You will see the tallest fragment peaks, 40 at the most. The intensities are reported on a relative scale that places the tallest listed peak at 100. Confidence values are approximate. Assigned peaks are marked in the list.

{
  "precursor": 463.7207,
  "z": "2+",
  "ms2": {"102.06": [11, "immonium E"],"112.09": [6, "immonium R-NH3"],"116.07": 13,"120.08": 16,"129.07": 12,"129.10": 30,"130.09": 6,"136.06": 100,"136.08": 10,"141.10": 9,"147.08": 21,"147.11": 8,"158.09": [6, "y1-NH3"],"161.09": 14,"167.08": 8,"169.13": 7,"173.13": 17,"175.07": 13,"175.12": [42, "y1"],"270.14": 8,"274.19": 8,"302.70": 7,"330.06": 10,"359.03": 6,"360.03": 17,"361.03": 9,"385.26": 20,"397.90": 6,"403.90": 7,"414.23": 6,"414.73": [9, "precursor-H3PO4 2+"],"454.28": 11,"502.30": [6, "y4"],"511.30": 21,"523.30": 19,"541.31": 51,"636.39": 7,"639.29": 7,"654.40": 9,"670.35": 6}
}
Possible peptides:
1. KS(ph)EVLDR (confidence 0.35)
2. SSIS(ph)SPIR (confidence 0.20)
3. S(ph)VSAVEVR (confidence 0.15)
4. SVS(ph)AVEVR (confidence 0.10)

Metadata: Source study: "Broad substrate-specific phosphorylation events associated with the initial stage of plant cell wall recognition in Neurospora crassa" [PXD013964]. The sample was obtained from Neurospora crassa. Conditions of this sample: strain: FGSC 2489; genotype: wild type; medium: Vogel's salts, pre-grown on 2% sucrose; treatment: D-xylose; dose: 2 mM; time: 2 minute; extract: IMAC phosphopeptide enrichment. enzyme=trypsin. For these measurements the instrument was Q Exactive.